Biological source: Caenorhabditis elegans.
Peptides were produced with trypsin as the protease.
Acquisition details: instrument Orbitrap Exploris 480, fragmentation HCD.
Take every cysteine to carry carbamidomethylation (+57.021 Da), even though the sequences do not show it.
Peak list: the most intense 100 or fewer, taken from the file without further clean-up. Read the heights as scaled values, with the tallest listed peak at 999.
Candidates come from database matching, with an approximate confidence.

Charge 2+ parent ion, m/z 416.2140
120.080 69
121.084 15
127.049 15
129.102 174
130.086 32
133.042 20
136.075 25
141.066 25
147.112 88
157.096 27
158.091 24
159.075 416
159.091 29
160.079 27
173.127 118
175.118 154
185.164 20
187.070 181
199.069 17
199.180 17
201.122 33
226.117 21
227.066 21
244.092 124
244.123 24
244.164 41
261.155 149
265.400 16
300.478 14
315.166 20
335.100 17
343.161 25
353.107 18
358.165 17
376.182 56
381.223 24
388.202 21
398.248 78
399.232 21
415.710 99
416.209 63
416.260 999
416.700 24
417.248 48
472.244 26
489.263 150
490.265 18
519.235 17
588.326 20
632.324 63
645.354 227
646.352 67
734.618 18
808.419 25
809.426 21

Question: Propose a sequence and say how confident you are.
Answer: {"DAGVLDNK": "confident"}

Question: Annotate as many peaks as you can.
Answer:
* 147.112 = y1
* 261.155 = y2
* 376.182 = y3
* 489.263 = y4
* 588.326 = y5
* 645.354 = y6
* 187.070 = b2
* 244.092 = b3
* 343.161 = b4
* 129.102 = y1-H2O
* 130.086 = y1-NH3
* 472.244 = y4-NH3
* 159.075 = a2
* 315.166 = a4
* 416.209 = parent^2
* 157.096 = internal GV
* 160.079 = a2 13C
* 490.265 = y4 13C
* 646.352 = y6 13C

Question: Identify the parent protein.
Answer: Tubulin polymerization-promoting protein homolog (tppp-1, P91127), residues 43 to 50.

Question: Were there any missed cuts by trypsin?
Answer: The peptide contains none.

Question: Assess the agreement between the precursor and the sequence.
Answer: The calculated m/z is 416.2140, so the error is +0.1 ppm.

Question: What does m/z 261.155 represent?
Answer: The annotation at m/z 261.155 is y2, which stands for the last 2 residues (NK), charge 1+.